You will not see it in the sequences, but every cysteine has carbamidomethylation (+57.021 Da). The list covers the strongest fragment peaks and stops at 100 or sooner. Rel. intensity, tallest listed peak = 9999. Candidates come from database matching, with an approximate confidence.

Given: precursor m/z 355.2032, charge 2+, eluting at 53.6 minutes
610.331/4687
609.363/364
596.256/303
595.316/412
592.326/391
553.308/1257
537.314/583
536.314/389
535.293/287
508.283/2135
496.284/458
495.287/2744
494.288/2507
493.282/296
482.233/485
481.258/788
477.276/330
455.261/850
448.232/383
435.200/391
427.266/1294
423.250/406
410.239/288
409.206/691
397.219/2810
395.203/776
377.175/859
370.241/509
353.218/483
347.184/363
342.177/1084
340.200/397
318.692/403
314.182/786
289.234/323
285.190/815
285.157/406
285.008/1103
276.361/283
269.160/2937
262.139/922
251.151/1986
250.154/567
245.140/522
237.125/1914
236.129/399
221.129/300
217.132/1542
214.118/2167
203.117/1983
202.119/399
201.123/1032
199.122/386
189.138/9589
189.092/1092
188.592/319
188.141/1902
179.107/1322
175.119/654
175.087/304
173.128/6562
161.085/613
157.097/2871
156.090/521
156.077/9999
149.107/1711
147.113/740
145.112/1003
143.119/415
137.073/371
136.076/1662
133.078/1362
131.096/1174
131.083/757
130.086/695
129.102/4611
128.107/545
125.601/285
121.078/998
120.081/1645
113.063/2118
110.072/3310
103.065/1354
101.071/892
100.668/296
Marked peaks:
ion	m/z
y1	156.077
y2	269.160
y3	340.200
y4	397.219
y5	496.284
y6	553.308
y7	610.331
b2	157.097
b3	214.118
y2-18	251.151
b7-18	536.314
a2	129.102
GVGA internal	285.157
Imm-H	110.072
Top candidate: VGGVGALH
Confidence: 99%
Could also be: none close
Elemental formula: C31H52N10O9
Mass error: -0.0 ppm
Backbone bonds with an ion: 7 of 7
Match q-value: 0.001
Observed mass: 708.392 Da
Peptide ends: one end was not made by the enzyme
Residues whose order the peaks leave open: none

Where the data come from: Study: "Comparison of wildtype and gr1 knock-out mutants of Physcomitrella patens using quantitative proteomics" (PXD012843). Sample: Physcomitrium patens. Sample details: material: protonema; treatment: high light; time: 1 h; mixed genotypes: wild type background (plastid roGFP2 sensor line) and gr1 knockout. Digestion protease: trypsin. Which instrument and fragmentation? Q Exactive and HCD.